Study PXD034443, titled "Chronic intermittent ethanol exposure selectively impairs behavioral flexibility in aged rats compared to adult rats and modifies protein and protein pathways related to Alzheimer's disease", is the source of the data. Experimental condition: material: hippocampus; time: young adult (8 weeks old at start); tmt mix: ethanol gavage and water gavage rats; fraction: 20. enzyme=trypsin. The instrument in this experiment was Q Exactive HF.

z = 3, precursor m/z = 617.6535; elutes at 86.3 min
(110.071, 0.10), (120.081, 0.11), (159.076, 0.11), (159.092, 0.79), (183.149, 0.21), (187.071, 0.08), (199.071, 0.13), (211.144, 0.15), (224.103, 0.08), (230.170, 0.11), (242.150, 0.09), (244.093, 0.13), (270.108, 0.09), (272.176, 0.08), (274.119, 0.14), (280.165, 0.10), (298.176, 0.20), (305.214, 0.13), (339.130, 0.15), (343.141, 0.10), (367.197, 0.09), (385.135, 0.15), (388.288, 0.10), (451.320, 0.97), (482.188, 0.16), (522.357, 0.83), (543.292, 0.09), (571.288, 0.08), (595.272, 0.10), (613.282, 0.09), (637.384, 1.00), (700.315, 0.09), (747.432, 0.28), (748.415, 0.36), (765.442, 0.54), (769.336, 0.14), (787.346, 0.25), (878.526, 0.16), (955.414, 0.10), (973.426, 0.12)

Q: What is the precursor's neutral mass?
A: Applying (m/z − 1.00728) × 3 yields 1849.939 Da.

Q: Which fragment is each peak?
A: int(SA) at 159.076 | imm W at 159.092 | int(PL-CO) at 183.149 | int(AD) at 187.071 | b2-H2O at 199.071 | int(PL) at 211.144 | int(LQ) at 242.150 | int(QD) at 244.093 | b3-H2O at 270.108 | int(SW) at 274.119 | int(PLS-H2O) at 280.165 | int(PLS) at 298.176 | intact tag at 305.214 | b4-H2O at 385.135 | y1 at 451.320 | b5-H2O at 482.188 | y2 at 522.357 | int(PLSSW) at 571.288 | b6-H2O at 595.272 | b6 at 613.282 | y3 at 637.384 | b7 at 700.315 | y4-H2O at 747.432 | y4-NH3 at 748.415 | y4 at 765.442 | b8-H2O at 769.336 | b8 at 787.346 | y5 at 878.526 | b9-H2O at 955.414 | b9 at 973.426

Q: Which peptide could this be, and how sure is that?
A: ESADPLSSWLQDAK(tmtpro)
P(correct): 99%

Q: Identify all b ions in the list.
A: b6, b7, b8 and b9.

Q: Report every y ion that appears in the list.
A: y1, y2, y3, y4 and y5.

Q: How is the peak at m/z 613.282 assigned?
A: Peak m/z 613.282 -> b6: the first 6 residues (ESADPL), charge 1+.